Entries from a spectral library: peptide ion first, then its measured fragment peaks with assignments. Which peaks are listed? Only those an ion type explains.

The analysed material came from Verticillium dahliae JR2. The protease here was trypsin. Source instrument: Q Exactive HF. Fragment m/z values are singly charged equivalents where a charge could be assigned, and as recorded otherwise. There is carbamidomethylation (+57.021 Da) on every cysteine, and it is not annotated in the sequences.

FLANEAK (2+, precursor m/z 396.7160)
- 84.082 (43) = Imm-K-NH3;
- 86.097 (274) = Imm-L/I;
- 120.081 (999) = Imm-F;
- 129.103 (71) = y1-H2O;
- 130.087 (14) = y1-NH3;
- 147.113 (60) = y1;
- 186.088 (79) = internal AN;
- 200.140 (13) = y2-H2O;
- 218.151 (190) = y2;
- 233.165 (432) = a2;
- 244.093 (38) = internal NE;
- 261.159 (58) = b2;
- 299.172 (11) = internal LAN;
- 315.130 (171) = internal ANE;
- 329.183 (67) = y3-H2O;
- 347.192 (53) = y3;
- 386.170 (42) = internal ANEA;
- 444.209 (13) = y4-NH3;
- 461.239 (53) = y4;
- 532.273 (400) = y5;
- 628.332 (11) = y6-NH3;
- 645.360 (113) = y6
Posterior probability: 0.99